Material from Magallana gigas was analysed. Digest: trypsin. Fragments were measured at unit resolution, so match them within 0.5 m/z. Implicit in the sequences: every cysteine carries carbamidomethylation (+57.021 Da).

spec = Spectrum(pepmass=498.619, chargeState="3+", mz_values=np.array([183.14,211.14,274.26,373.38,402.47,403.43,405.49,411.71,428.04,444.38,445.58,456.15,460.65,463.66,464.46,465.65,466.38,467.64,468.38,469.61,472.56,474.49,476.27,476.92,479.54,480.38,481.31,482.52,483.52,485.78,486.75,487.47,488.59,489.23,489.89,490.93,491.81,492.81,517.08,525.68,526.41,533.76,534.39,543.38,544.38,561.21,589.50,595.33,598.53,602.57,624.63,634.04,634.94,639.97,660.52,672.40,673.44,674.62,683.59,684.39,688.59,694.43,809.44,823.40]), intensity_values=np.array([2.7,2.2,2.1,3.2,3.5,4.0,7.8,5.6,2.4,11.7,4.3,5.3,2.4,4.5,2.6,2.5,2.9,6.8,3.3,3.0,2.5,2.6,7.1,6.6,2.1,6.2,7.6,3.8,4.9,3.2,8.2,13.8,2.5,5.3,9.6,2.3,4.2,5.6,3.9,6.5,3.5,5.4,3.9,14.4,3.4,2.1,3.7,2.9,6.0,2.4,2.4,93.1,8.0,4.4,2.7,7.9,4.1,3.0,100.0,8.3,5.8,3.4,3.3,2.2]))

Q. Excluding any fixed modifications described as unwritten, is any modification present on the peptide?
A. No, none.

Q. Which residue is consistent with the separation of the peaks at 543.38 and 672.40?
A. The peaks are 129.02 apart, matching glutamate (E) with residue mass 129.04.

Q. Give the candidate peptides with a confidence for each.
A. KVAEKEHEVAVVR - confident

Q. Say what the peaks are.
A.
274.26 → y2
373.38 → y3
444.38 → y4
445.58 → y4 M+1
543.38 → y5
544.38 → y5 M+1
634.04 → y11(2+)
672.40 → y6
673.44 → y6 M+1
683.59 → y12(2+)
809.44 → y7

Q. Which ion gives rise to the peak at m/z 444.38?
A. The ion y4 accounts for m/z 444.38: the last 4 residues (AVVR), charge 1+.

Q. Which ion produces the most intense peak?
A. m/z 683.59 is identified as y12(2+), representing the last 12 residues (VAEKEHEVAVVR), charge 2+.